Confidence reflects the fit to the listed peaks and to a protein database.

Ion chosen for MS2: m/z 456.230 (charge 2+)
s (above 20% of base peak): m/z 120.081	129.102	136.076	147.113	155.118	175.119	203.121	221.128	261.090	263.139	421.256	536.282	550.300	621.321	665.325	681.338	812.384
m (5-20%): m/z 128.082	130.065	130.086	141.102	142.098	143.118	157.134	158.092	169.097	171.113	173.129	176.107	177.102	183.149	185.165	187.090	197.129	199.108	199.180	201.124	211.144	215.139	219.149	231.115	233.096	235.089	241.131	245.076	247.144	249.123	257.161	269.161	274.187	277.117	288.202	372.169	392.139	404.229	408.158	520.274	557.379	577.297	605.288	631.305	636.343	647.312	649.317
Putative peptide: VMMEFVR (secure)
Modified residues: none | Molecular formula: C40H66N10O10S2 | Intensity explained: 39% | Cleavages seen: 6 of 6 | Protein match: Germinal-center associated nuclear protein (MCM3AP, O60318) | Protein's organism: Homo sapiens | Observed mass: 910.445 Da | Order taken from the database: none
Annotation: y1 = 175.119 | y2 = 274.187 | y3 = 421.256 | y4 = 550.300 | y5 = 681.338 | y6 = 812.384 | b2 = 231.115 | y1-NH3 = 158.092 | y2-NH3 = 257.161 | y3-NH3 = 404.229 | a2 = 203.121 | int. MEF = 408.158 | immonium F = 120.081

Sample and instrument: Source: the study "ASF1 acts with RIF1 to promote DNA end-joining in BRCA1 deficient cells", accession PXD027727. Material from Homo sapiens was analysed. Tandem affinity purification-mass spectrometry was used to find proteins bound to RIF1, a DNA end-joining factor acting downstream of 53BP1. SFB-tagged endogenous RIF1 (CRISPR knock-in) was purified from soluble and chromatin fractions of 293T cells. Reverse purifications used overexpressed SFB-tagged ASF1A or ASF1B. Recorded for this sample: strain: HEK293T; material: cells; genotype: overexpression of SFB-tagged ASF1B; treatment: bait: SFB-ASF1B; extract: tandem affinity purification. Digestion enzyme: trypsin. Measured on Q Exactive HF (HCD).